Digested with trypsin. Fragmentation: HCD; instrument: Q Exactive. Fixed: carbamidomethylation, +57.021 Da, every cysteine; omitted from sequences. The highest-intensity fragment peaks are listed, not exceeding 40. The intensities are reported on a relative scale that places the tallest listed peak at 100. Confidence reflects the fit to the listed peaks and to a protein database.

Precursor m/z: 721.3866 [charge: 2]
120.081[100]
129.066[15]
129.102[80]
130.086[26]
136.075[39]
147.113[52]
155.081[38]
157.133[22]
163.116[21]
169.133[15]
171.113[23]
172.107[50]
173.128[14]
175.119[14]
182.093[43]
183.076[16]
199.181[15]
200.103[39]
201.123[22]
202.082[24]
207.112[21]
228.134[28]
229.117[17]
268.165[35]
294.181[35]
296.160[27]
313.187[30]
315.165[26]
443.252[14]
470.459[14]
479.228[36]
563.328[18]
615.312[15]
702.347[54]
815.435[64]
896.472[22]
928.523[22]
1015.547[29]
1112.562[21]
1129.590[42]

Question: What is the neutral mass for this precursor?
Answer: With 1.00728 as the proton mass, (m/z − 1.00728) × 2 = 1440.759 Da.

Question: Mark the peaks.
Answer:
120.08  imm. F
129.10  y1-H2O
815.44  y7
702.35  y6
147.11  y1
172.11  a2
182.09  b2-H2O
1129.59  y10
200.10  b2
294.18  y2
313.19  b3
1015.55  y9
228.13  IN internal
296.16  b3-NH3
130.09  y1-NH3
315.17  INS internal
202.08  NS internal
201.12  SI internal
1112.56  y10-NH3
183.08  b2-NH3
615.31  y5
173.13  SI-CO internal

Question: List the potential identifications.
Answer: QAINSILSSSFFK [99%]